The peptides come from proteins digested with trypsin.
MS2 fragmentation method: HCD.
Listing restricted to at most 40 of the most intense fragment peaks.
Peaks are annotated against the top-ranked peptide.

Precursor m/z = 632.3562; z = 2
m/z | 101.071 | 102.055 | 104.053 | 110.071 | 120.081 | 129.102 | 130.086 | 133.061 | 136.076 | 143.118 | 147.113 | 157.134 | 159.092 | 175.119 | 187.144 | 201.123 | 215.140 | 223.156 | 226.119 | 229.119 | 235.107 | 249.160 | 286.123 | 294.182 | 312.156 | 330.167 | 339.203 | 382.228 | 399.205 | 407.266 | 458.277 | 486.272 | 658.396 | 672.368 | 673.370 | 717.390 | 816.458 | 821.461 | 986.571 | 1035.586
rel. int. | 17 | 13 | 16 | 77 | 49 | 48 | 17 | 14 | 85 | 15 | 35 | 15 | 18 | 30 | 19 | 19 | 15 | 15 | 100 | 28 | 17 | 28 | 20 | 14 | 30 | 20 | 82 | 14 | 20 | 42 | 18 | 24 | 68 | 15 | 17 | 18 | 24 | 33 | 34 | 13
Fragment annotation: 104.053: imm M | 129.102: y(1)-18 | 130.086: y(1)-17 | 136.076: imm Y | 147.113: y(1) | 201.123: a(2) | 229.119: b(2) | 286.123: PGM internal | 312.156: b(3)-18 | 330.167: b(3) | 399.205: PGMI internal | 658.396: y(6) | 821.461: y(7) | 1035.586: y(9)
Suggested sequence: LDTLYPGMILK
Probability: 99%
Could also be: -
Chemical formula: C59H98N12O16S
Precursor mass error: +2.7 ppm
Matched intensity: 38%
Backbone bonds with an ion: 5 of 10
Order taken from the database: L1-D2, P6-L10